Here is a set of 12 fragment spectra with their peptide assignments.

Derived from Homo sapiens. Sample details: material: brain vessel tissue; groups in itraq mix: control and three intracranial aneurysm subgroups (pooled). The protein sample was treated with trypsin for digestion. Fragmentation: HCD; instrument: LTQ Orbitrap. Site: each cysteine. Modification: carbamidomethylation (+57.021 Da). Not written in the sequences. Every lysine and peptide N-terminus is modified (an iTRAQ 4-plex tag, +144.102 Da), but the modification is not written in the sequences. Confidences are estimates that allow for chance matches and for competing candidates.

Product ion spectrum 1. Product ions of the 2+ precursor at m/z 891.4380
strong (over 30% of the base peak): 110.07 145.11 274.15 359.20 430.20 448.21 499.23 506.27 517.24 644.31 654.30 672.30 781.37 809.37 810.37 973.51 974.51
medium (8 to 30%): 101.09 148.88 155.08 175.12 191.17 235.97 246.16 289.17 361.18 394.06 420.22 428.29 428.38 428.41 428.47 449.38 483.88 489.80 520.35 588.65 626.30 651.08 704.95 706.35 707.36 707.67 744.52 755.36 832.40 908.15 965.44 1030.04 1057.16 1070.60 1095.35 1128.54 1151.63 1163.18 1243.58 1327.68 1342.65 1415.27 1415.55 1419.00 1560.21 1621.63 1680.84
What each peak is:
* 175.12 = y1 +R
* 359.20 = y3 +PS
* 506.27 = y4 +F
* 706.35 = y6 +AE
* 973.51 = y9 +PGI
* 274.15 = b1 +E
* 361.18 = b2 +S
* 448.21 = b3 +S
* 672.30 = b5 +SH
* 809.37 = b6 +H
* 430.20 = b3-H2O
* 517.24 = b4-H2O
* 654.30 = b5-H2O
* 246.16 = a1
* 420.22 = a3
* 644.31 = a5
* 781.37 = a6
* 155.08 = int PG
* 110.07 = H immonium
* 145.11 = whole tag
Best hit: ESSSHHPGIAEFPSR (confidence 99%)
PTMs: only the fixed ones
Monoisotopic mass: 1780.8614 Da
Share of listed intensity explained: 52%
Species: Homo sapiens
Order taken from the database: S4-H5, P7-I9, A10-E11, P13-S14

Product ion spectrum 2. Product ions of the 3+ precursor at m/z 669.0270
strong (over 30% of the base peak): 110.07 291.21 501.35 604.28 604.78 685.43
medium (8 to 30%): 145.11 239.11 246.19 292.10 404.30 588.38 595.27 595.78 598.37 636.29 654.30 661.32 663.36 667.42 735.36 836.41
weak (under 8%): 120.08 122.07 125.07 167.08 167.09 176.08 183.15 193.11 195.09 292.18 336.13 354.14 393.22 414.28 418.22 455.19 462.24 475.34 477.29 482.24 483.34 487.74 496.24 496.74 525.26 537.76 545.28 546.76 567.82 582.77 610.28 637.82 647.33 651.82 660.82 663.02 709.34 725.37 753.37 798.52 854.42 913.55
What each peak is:
* 291.21 = y1 +K
* 404.30 = y2 +L
* 501.35 = y3 +P
* 588.38 = y4 +S
* 685.43 = y5 +P
* 798.52 = y6 +L
* 913.55 = y7 +D
* 292.18 = b1 +F
* 393.22 = b2 +T
* 654.30 = b4 +CT
* 753.37 = b5 +V
* 854.42 = b6 +T
* 496.24 = b7++ +H
* 546.76 = b8++ +T
* 604.28 = b9++ +D
* 660.82 = b10++ +L
* 709.34 = b11++ +P
* 483.34 = y3-H2O
* 667.42 = y5-H2O
* 636.29 = b4-H2O
* 735.36 = b5-H2O
* 836.41 = b6-H2O
* 537.76 = b8-H2O++
* 595.27 = b9-H2O++
* 651.82 = b10-H2O++
* 525.26 = a3
* 725.37 = a5
* 663.02 = prec-H2O+++
* 663.36 = prec-NH3+++
* 239.11 = int TH
* 336.13 = int HTD-H2O
* 354.14 = int HTD
* 455.19 = int THTD
* 110.07 = H immonium
* 120.08 = F immonium
* 145.11 = whole tag
* 595.78 = b9-H2O++ 13C
* 604.78 = b9++ 13C
Best hit: FTCTVTHTDLPSPLK (confidence 99%)
PTMs: only the fixed ones
Monoisotopic mass: 2004.0594 Da
Share of listed intensity explained: 83%
Order taken from the database: C3-T4

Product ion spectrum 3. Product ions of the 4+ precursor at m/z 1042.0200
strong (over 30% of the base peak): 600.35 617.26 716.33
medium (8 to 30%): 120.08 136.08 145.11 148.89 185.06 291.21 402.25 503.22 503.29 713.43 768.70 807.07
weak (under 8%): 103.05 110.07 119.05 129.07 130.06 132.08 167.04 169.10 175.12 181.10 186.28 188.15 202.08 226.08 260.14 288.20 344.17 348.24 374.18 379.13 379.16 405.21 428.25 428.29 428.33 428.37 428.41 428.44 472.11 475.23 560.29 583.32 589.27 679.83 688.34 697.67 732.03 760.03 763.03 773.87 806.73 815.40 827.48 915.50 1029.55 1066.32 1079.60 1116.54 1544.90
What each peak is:
* 175.12 = y1 +R
* 288.20 = y2 +L
* 402.25 = y3 +N
* 503.29 = y4 +T
* 600.35 = y5 +P
* 713.43 = y6 +I
* 827.48 = y7 +N
* 260.14 = b1 +D
* 374.18 = b2 +N
* 503.22 = b3 +E
* 617.26 = b4 +N
* 716.33 = b5 +V
* 815.40 = b6 +V
* 768.70 = b17+++
* 583.32 = y5-NH3
* 475.23 = a3
* 589.27 = a4
* 688.34 = a5
* 202.08 = int NS
* 405.21 = int QLY
* 110.07 = H immonium
* 136.08 = Y immonium
* 145.11 = whole tag
Best hit: DNENVVNEYSSELEKHQLYIDETVNSNIPTNLR (confidence 90%)
PTMs: only the fixed ones
Monoisotopic mass: 4164.0491 Da
Share of listed intensity explained: 59%
Species: Homo sapiens
Order taken from the database: N7-Q17, L18-S26

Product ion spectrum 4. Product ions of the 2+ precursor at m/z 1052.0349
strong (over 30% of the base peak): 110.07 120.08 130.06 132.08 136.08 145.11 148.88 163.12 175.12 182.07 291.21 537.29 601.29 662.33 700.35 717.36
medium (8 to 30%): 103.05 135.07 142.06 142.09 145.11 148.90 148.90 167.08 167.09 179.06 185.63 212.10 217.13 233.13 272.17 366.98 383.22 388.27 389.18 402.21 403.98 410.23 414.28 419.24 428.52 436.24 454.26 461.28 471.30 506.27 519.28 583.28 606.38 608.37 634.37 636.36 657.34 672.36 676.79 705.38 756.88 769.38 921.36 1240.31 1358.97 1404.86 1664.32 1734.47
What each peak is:
* 175.12 = y1 +R
* 419.24 = y3 +PF
* 506.27 = y4 +S
* 717.36 = y6 +PN
* 537.29 = y10++
* 383.22 = b2 +HT
* 454.26 = b3 +A
* 601.29 = b4 +M[Oxidation]
* 700.35 = b5 +V
* 402.21 = y3-NH3
* 436.24 = b3-H2O
* 583.28 = b4-H2O
* 636.36 = b5-CH4SO
* 769.38 = b6-H2O
* 672.36 = a5
* 110.07 = H immonium
* 120.08 = F immonium
* 145.11 = whole tag
Best hit: HTAM[Oxidation]VSWGGVSIPNSPFR (confidence 99%)
PTMs: oxidation on M4
Monoisotopic mass: 2102.0489 Da
Share of listed intensity explained: 38%
Species: Homo sapiens
Order taken from the database: H1-T2, S6-G8, G9-I12, P13-N14, P16-F17

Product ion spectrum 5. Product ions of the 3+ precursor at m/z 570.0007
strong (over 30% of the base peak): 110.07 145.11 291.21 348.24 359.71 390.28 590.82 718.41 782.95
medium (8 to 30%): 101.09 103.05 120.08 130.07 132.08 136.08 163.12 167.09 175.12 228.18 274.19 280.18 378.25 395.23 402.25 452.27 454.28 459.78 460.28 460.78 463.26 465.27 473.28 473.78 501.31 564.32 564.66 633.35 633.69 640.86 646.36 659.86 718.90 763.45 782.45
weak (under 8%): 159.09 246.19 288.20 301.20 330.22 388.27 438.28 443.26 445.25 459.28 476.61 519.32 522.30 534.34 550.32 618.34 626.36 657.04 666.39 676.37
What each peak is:
* 291.21 = y1 +K
* 390.28 = y2 +V
* 519.32 = y3 +E
* 666.39 = y4 +F
* 763.45 = y5 +P
* 460.28 = y6++ +R
* 395.23 = b4++
* 473.28 = b5++ +R
* 659.86 = b8++ +PFE
* 274.19 = y1-NH3
* 501.31 = y3-H2O
* 564.32 = prec-NH3+++
* 120.08 = F immonium
* 159.09 = W immonium
* 145.11 = whole tag
* 460.78 = y6++ 13C
* 473.78 = b5++ 13C
* 564.66 = prec-NH3+++ 13C
Best hit: GKWERPFEVK (confidence 99%)
PTMs: only the fixed ones
Monoisotopic mass: 1706.9833 Da
Share of listed intensity explained: 32%
Species: Homo sapiens
Order taken from the database: G1-E4

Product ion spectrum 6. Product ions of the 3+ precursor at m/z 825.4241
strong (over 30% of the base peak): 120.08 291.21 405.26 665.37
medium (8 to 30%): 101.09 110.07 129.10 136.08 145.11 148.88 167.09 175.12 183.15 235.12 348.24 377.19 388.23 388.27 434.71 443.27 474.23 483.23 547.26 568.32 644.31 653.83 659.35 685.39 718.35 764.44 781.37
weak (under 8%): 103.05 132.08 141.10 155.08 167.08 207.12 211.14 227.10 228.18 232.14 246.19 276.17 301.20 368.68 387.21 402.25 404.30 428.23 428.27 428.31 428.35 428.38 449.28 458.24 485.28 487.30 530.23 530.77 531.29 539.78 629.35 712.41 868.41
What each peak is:
* 291.21 = y1 +K
* 405.26 = y2 +N
* 568.32 = y3 +Y
* 665.37 = y4 +P
* 764.44 = y5 +V
* 232.14 = b1 +S
* 547.26 = b4 +SNN
* 644.31 = b5 +P
* 781.37 = b6 +H
* 868.41 = b7 +S
* 434.71 = b7++
* 483.23 = b8++ +P
* 539.78 = b9++ +I
* 653.83 = b11++ +VE
* 718.35 = b12++ +E
* 388.23 = y2-NH3
* 530.23 = b4-NH3
* 474.23 = b8-H2O++
* 530.77 = b9-H2O++
* 183.15 = int PI-CO
* 207.12 = int PH-CO
* 211.14 = int PI
* 235.12 = int PH
* 110.07 = H immonium
* 120.08 = F immonium
* 136.08 = Y immonium
* 145.11 = whole tag
Best hit: SSNNPHSPIVEEFQVPYNK (confidence 99%)
PTMs: only the fixed ones
Monoisotopic mass: 2473.2481 Da
Share of listed intensity explained: 65%
Species: Homo sapiens
Order taken from the database: S2-N4, V10-E11, F13-Q14

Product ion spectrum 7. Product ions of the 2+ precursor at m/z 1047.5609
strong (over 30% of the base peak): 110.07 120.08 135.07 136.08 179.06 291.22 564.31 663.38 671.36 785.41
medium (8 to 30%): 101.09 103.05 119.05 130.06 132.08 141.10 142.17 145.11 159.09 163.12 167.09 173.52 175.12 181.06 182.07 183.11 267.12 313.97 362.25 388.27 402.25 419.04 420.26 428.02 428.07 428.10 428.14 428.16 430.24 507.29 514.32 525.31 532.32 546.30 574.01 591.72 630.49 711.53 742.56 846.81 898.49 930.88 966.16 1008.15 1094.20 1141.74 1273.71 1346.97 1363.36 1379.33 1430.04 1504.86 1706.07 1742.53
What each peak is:
* 291.22 = y1 +K
* 420.26 = y2 +E
* 507.29 = y3 +S
* 564.31 = y4 +G
* 663.38 = y5 +V
* 671.36 = b4
* 785.41 = b5 +N
* 898.49 = b6 +L
* 402.25 = y2-H2O
* 546.30 = y4-H2O
* 514.32 = a3
* 110.07 = H immonium
* 120.08 = F immonium
* 145.11 = whole tag
Best hit: HFLENLVTAFDVGSEK (confidence 99%)
PTMs: only the fixed ones
Monoisotopic mass: 2093.1037 Da
Share of listed intensity explained: 43%
Species: Homo sapiens
Order taken from the database: H1-E4, V7-D11

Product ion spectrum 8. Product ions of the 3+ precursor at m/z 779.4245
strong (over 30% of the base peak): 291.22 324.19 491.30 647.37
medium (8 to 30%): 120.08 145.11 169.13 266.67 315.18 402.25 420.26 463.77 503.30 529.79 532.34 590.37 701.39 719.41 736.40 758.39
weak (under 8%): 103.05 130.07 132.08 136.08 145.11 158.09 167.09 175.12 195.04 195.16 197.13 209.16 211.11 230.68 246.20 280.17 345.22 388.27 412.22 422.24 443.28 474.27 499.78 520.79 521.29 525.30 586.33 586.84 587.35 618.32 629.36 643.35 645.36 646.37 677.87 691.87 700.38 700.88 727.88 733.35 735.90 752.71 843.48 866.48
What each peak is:
* 291.22 = y1 +K
* 420.26 = y2 +E
* 491.30 = y3 +A
* 590.37 = y4 +V
* 719.41 = y5 +E
* 866.48 = y6 +F
* 209.16 = b1++ +K
* 532.34 = b2 +D
* 266.67 = b2++
* 647.37 = b3 +D
* 324.19 = b3++
* 843.48 = b5 +PV
* 422.24 = b5++
* 529.79 = b7++ +TN
* 586.33 = b8++ +L
* 643.35 = b9++ +N
* 700.38 = b10++ +N
* 735.90 = b11++ +A
* 402.25 = y2-H2O
* 474.27 = y3-NH3
* 701.39 = y5-H2O
* 629.36 = b3-H2O
* 315.18 = b3-H2O++
* 463.77 = b6-H2O++
* 520.79 = b7-H2O++
* 521.29 = b7-NH3++
* 691.87 = b10-NH3++
* 169.13 = int PV-CO
* 197.13 = int PV
* 412.22 = int PVTN
* 525.30 = int PVTNL
* 120.08 = F immonium
* 586.84 = b8++ 13C
* 700.88 = b10++ 13C
* 736.40 = b11++ 13C
Best hit: KDDPVTNLNNAFEVAEK (confidence 99%)
PTMs: only the fixed ones
Monoisotopic mass: 2335.2385 Da
Share of listed intensity explained: 78%
Species: Homo sapiens
Order taken from the database: P4-V5, T6-N7

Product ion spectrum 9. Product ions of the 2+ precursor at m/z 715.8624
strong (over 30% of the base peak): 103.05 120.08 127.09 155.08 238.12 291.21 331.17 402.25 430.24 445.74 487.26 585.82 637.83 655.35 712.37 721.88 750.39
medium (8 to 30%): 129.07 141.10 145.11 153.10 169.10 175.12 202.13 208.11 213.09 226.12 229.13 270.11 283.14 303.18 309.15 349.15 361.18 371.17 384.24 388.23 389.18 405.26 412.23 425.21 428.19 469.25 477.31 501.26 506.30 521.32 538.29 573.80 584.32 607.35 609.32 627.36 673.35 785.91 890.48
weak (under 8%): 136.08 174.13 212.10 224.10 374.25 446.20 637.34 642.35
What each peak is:
* 291.21 = y1 +K
* 405.26 = y2 +N
* 506.30 = y3 +T
* 607.35 = y4 +T
* 402.25 = b3 +SLG
* 388.23 = y2-NH3
* 384.24 = b3-H2O
* 374.25 = a3
* 120.08 = F immonium
* 145.11 = whole tag
Best hit: SLGFCDTTNK (confidence 90%)
PTMs: only the fixed ones
Monoisotopic mass: 1429.7115 Da
Share of listed intensity explained: 15%
Species: Homo sapiens
Order taken from the database: S1-G3, F4-D6

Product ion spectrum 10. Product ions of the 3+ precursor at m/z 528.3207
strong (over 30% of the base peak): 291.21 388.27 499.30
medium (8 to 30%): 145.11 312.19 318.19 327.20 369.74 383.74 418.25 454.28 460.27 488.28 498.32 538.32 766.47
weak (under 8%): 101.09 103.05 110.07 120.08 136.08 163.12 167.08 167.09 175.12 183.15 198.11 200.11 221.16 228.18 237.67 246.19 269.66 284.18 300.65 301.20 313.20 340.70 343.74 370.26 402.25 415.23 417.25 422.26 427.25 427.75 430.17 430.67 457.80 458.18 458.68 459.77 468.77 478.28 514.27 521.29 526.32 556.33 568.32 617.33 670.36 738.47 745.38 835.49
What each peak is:
* 291.21 = y1 +K
* 388.27 = y2 +P
* 556.33 = b4
* 327.20 = b5++ +P
* 766.47 = b6 +I
* 383.74 = b6++
* 427.25 = b7++ +S
* 370.26 = y2-H2O
* 498.32 = y3-H2O
* 499.30 = y3-NH3
* 538.32 = b4-H2O
* 269.66 = b4-H2O++
* 318.19 = b5-H2O++
* 835.49 = b7-H2O
* 418.25 = b7-H2O++
* 468.77 = b8-H2O++
* 738.47 = a6
* 145.11 = whole tag
Best hit: RPASPISTIQPK (confidence 99%)
PTMs: only the fixed ones
Monoisotopic mass: 1581.9446 Da
Share of listed intensity explained: 60%
Species: Homo sapiens
Order taken from the database: R1-S4, T8-Q10

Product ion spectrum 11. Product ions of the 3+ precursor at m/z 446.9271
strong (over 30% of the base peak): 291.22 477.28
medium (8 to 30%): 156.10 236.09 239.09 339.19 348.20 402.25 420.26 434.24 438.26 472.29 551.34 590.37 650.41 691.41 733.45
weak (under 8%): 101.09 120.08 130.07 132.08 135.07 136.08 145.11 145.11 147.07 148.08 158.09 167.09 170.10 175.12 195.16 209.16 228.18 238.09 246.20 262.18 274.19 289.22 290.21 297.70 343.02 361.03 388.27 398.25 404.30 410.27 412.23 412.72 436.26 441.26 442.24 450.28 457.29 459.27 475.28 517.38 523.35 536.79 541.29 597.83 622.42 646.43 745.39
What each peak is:
* 175.12 = y1 +R
* 297.70 = y3++ +KF
* 434.24 = y6++ +TGD
* 541.29 = y8++ +VD
* 472.29 = b3 +LVD
* 745.39 = b6 +TGD
* 158.09 = y1-NH3
* 120.08 = F immonium
* 145.11 = whole tag
Best hit: LVDTGDKFR (confidence 90%)
PTMs: only the fixed ones
Monoisotopic mass: 1337.7547 Da
Share of listed intensity explained: 11%
Species: Homo sapiens
Order taken from the database: V2-D3, T4-D6, K7-F8

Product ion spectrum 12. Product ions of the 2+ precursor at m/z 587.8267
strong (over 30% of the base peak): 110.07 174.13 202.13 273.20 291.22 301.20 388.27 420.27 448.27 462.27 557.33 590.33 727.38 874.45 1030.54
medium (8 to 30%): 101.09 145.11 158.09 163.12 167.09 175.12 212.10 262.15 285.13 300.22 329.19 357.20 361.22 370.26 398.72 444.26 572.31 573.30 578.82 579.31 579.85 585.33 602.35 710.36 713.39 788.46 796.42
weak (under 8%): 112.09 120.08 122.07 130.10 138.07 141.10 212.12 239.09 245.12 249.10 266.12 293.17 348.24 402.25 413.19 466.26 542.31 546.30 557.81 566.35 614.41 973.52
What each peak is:
* 175.12 = y1 +R
* 262.15 = y2 +S
* 361.22 = y3 +V
* 462.27 = y4 +T
* 590.33 = y5 +Q
* 727.38 = y6 +H
* 874.45 = y7 +F
* 973.52 = y8 +V
* 202.13 = b1 +G
* 301.20 = b2 +V
* 448.27 = b3 +F
* 585.33 = b4 +H
* 293.17 = b4++
* 713.39 = b5 +Q
* 357.20 = b5++
* 158.09 = y1-NH3
* 245.12 = y2-NH3
* 444.26 = y4-H2O
* 572.31 = y5-H2O
* 573.30 = y5-NH3
* 710.36 = y6-NH3
* 796.42 = b6-H2O
* 398.72 = b6-H2O++
* 174.13 = a1
* 273.20 = a2
* 420.27 = a3
* 557.33 = a4
* 578.82 = prec-H2O++
* 579.31 = prec-NH3++
* 266.12 = int HQ
* 285.13 = int FH
* 413.19 = int FHQ
* 110.07 = H immonium
* 112.09 = R-NH3 immonium
* 120.08 = F immonium
* 145.11 = whole tag
Best hit: GVFHQTVSR (confidence 99%)
PTMs: only the fixed ones
Monoisotopic mass: 1173.6376 Da
Share of listed intensity explained: 74%
Species: Homo sapiens
Order taken from the database: none